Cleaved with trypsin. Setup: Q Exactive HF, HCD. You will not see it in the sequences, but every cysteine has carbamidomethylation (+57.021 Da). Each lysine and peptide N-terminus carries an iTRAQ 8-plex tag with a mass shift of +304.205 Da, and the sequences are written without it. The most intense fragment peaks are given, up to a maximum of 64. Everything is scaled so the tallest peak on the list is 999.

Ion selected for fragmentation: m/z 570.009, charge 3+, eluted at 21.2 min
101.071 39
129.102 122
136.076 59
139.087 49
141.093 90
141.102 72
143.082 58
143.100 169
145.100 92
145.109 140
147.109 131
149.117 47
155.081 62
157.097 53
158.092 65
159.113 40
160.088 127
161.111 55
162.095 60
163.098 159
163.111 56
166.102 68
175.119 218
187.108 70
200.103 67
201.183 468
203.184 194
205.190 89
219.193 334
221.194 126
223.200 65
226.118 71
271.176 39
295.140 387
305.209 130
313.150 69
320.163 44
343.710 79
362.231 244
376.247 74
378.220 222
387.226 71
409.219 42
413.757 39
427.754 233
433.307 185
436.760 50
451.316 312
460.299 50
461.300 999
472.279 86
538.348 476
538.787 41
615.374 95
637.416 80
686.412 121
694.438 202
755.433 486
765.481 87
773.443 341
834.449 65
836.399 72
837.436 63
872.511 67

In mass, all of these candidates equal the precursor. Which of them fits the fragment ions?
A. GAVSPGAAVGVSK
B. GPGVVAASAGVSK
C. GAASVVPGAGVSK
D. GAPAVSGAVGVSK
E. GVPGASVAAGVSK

Answer E: GVPGASVAAGVSK.

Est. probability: 99%
Annotated peaks:
461.300  b2
755.433  b6-H2O
538.348  y2
773.443  b6
451.316  y1
362.231  b1
694.438  y4
433.307  a2
305.209  cleaved tag
129.102  GV-CO internal
686.412  b5
615.374  b4
765.481  y5
637.416  y3
226.118  PGA internal
187.108  SV internal
313.150  PGAS internal
872.511  b7
200.103  AAG internal
155.081  PG internal
143.082  AA internal
157.097  GV internal
159.113  SV-CO internal